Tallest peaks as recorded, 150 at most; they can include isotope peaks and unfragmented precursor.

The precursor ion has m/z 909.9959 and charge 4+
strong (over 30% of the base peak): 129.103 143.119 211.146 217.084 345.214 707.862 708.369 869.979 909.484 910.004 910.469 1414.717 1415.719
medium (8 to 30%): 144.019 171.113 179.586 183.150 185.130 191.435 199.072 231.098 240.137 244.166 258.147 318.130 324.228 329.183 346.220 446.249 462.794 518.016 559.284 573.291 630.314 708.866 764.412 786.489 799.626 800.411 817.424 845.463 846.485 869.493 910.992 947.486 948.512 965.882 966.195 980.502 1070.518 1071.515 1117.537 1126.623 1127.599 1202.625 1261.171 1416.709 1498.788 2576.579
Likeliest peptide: GISETAAIFAGVDVTKEPIPIIPTVHYNMGGIPTK - fairly high
Molecular formula: C166H266N40O49S
Monoisotopic mass: 3635.9273 Da
Bonds covered: 9 of 34
Organism: Saccharomyces cerevisiae
Measured neutral mass: 3635.954 Da
Cleavage: one end was not made by the enzyme
Marked peaks: 129.103 y1-H2O, 143.119 a2, 171.113 b2, 183.150 internal PI-CO, 185.130 internal AI, 199.072 internal SE-H2O, 211.146 internal PI, 217.084 internal SE, 231.098 internal ET, 240.137 b3-H2O, 258.147 b3, 318.130 internal SET, 324.228 internal IPI, 345.214 y3, 346.220 y3 isotope, 559.284 y10^2, 630.314 b7, 707.862 y13^2, 708.369 y13^2 isotope, 708.866 y13^2 2nd isotope, 764.412 y14^2, 800.411 y8-NH3, 817.424 y8, 980.502 y9, 1117.537 y10, 1414.717 y13, 1415.719 y13 isotope

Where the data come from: This sample is of Saccharomyces cerevisiae origin. Sample conditions: material: mitochondria; genotype: wild type; method: Orbitrap Exploris 480, DDA positive mode. The proteins had been digested by trypsin. The peptide ions were fragmented by HCD.